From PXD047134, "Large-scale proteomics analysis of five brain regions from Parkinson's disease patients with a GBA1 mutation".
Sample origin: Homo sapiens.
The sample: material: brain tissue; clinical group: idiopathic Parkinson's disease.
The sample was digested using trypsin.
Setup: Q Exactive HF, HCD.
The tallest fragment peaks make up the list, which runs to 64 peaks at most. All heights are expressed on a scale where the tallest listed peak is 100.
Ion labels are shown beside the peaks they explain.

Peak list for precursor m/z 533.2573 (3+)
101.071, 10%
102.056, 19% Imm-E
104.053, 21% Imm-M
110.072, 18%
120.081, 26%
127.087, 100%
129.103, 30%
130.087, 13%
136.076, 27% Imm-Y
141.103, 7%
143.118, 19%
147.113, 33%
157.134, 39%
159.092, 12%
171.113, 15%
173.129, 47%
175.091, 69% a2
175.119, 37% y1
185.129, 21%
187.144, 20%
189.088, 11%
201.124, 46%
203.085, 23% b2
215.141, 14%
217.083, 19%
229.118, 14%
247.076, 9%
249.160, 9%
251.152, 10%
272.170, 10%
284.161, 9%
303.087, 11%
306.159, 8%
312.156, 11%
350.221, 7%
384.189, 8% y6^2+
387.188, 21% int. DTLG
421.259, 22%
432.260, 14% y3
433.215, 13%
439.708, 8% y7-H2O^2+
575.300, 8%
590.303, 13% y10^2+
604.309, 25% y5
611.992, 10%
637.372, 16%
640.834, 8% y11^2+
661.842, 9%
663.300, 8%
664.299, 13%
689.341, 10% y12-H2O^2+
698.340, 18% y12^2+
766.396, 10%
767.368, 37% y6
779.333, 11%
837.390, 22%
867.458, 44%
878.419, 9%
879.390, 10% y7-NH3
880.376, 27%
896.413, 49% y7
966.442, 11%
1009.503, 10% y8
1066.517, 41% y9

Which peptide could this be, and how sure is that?
AMDTLGIEYGDKER
Chance of being right: 0.99

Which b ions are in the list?
b2.

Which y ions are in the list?
y1, y3, y5, y6, y7, y8, y9, y10, y11 and y12.